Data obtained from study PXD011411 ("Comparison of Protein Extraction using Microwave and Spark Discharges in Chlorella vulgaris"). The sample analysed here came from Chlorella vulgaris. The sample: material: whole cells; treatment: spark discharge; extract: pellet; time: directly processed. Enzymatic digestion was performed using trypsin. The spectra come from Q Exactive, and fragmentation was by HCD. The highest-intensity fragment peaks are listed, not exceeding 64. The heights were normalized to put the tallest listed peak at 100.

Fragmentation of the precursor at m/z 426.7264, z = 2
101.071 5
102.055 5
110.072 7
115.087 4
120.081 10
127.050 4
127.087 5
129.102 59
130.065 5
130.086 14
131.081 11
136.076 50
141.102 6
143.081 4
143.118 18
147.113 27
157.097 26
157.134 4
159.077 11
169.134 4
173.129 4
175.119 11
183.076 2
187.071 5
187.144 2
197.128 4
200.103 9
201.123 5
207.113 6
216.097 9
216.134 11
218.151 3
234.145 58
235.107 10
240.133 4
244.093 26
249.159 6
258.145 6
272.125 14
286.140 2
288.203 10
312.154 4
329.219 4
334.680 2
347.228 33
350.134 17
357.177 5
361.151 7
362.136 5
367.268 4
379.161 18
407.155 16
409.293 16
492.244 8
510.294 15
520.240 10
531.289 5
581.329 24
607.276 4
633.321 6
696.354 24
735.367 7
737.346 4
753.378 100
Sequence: VGDAYLSK
Estimated confidence: 99%
Chemical formula: C38H61N9O13
Calculated monoisotopic mass: 851.4389 Da
Intensity explained: 69%
Backbone bonds with an ion: 7 of 7
Protein: Uncharacterized protein (D9Q98_002316, A0A9D4TW54)
Position in protein: 72-79
Observed mass: 851.438 Da
Stretches of unproven order: none
Explained peaks: 753.378 (y7), 129.102 (a2), 234.145 (y2), 136.076 (immonium Y), 347.228 (y3), 147.113 (y1), 157.097 (b2), 244.093 (int(GDA)), 581.329 (y5), 696.354 (y6), 350.134 (int(DAY)), 407.155 (int(GDAY)), 510.294 (y4), 272.125 (b3), 130.086 (y1-NH3), 216.134 (y2-H2O), 159.077 (int(DA-CO)), 235.107 (int(AY)), 735.367 (y7-H2O), 207.113 (int(AY-CO)), 201.123 (int(LS)), 187.071 (int(DA)), 173.129 (int(LS-CO)), 329.219 (y3-H2O)